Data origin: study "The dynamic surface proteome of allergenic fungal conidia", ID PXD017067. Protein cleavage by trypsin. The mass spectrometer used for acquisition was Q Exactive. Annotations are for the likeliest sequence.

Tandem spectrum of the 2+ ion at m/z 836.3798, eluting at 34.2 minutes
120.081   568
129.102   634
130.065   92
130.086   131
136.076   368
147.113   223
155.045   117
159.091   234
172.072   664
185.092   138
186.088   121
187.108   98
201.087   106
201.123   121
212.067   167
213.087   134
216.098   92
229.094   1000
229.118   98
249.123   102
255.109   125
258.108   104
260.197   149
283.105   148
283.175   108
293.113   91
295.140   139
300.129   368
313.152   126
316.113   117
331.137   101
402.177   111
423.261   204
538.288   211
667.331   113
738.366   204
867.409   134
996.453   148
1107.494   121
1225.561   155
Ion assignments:
ion	m/z
imm. F	120.08
y1-H2O	129.10
y1-NH3	130.09
imm. Y	136.08
y1	147.11
b2-NH3	155.05
b2	172.07
internal GGA	186.09
internal EA	201.09
b3-NH3	212.07
b3	229.09
internal FT	249.12
internal QE	258.11
y2	260.20
b4-NH3	283.11
b4	300.13
internal AED	316.11
y3	423.26
y4	538.29
y5	667.33
y6	738.37
y7	867.41
y8	996.45
y9-NH3	1107.49
y10	1225.56
Likeliest peptide: NGGAFTQEEAEDYLK (0.99)
Mods: none | Precursor error: +1.6 ppm | Share of listed intensity explained: 78% | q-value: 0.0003 | Protein match: ATP citrate synthase (AA0117_g248, A0A177DSC4) | Location: 589-603 | Order not shown by the fragments: N1-G2, T6-Q7